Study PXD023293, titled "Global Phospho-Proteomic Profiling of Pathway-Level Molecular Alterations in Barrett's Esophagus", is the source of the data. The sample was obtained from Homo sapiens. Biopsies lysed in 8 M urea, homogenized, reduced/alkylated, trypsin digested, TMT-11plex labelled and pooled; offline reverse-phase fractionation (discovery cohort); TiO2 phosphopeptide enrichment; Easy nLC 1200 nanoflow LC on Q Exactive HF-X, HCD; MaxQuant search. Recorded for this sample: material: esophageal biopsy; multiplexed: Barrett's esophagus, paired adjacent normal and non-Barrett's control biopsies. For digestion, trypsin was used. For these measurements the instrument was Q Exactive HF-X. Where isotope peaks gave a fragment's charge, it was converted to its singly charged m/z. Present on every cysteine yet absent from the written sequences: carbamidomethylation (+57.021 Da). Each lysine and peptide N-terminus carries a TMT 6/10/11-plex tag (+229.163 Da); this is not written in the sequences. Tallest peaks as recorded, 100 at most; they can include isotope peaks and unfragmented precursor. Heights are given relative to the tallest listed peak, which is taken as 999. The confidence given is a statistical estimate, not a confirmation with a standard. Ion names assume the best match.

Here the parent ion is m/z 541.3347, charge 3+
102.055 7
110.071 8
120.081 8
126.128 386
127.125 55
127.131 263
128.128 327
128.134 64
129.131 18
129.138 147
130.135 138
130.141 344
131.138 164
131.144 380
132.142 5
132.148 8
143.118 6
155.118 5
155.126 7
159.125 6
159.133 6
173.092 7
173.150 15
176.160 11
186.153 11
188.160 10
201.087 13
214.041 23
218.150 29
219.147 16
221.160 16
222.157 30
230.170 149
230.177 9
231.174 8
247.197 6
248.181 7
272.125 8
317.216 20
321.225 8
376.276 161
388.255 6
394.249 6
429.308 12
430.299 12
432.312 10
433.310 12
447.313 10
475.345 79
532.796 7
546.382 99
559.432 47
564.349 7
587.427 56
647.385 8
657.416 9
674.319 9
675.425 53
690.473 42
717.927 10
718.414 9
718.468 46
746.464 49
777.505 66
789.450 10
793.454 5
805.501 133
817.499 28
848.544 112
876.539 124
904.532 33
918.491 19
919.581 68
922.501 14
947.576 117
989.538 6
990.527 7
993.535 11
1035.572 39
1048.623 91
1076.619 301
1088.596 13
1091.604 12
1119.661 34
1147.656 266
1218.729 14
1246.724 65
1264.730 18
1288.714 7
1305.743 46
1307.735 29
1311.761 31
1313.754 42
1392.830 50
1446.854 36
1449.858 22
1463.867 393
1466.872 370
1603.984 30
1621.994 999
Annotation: 102.06 = immonium E | 126.13 = tag reporter | 127.13 = tag reporter | 127.13 = tag reporter | 128.13 = tag reporter | 128.13 = tag reporter | 129.13 = tag reporter | 129.14 = tag reporter | 130.14 = tag reporter | 130.14 = tag reporter | 131.14 = tag reporter | 131.14 = tag reporter | 132.14 = tag reporter+i | 132.15 = tag reporter+i | 230.17 = intact tag | 231.17 = intact tag+i | 272.13 = AAE internal | 376.28 = y1 | 394.25 = b3-H2O²⁺ | 475.35 = y2 | 546.38 = y3 | 559.43 = a1 | 587.43 = b1 | 657.42 = y4-H2O | 675.43 = y4 | 690.47 = a2 | 718.47 = b2 | 746.46 = y5 | 777.51 = a3 | 805.50 = b3 | 817.50 = y6 | 848.54 = a4 | 876.54 = b4 | 904.53 = y7 | 919.58 = a5 | 947.58 = b5 | 1035.57 = y8 | 1048.62 = a6 | 1076.62 = b6 | 1119.66 = a7 | 1147.66 = b7 | 1218.73 = a8 | 1246.72 = b8 | 1621.99 = parent
Peptide: KMSAAEAVK (99%)
Modifications: only the fixed ones
Calculated monoisotopic mass: 1620.9841 Da
Precursor mass error: -1.2 ppm
Intensity explained: 78%
Observed mass: 1620.982 Da
Order not fixed by the main ion series: none